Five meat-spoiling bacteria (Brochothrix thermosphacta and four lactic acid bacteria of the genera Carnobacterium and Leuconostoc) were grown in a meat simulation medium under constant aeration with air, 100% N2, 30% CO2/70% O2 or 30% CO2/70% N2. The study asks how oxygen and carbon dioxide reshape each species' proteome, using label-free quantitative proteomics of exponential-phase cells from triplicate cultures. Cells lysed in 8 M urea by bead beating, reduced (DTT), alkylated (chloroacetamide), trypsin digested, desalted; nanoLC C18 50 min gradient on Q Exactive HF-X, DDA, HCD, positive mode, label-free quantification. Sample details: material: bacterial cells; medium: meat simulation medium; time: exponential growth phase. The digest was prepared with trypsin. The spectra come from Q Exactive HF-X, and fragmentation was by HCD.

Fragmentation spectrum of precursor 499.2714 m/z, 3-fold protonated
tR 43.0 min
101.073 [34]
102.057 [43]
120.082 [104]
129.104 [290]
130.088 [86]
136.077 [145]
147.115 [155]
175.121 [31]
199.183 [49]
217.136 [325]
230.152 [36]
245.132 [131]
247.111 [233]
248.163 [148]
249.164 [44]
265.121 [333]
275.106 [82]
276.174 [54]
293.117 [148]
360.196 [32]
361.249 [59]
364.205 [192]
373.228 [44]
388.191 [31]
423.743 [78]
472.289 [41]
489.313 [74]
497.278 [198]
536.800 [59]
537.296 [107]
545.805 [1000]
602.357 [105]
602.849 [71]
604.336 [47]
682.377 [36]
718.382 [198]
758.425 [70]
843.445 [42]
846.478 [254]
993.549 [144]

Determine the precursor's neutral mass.
Multiplying (m/z − 1.00728) by 3 gives a neutral mass of 1494.792 Da.

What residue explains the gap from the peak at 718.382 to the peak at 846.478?
Spacing 128.096 -> lysine (K), residue mass 128.095.

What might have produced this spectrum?
  EYLPFKNDQLTK	very strong

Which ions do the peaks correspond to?
101.073: imm(Q); 102.057: a1; 120.082: imm(F); 129.104: y1-H2O; 130.088: y1-NH3; 136.077: imm(Y); 147.115: y1; 217.136: int. PF-CO; 230.152: y2-H2O; 245.132: int. PF; 248.163: y2; 265.121: a2; 275.106: b2-H2O; 276.174: int. FK; 293.117: b2; 361.249: y3; 364.205: y9+++; 373.228: int. PFK; 388.191: b3-H2O; 423.743: y7++; 489.313: y4; 497.278: y8++; 536.800: y9-H2O++; 537.296: y9-NH3++; 545.805: y9++; 604.336: y5; 718.382: y6; 846.478: y7; 993.549: y8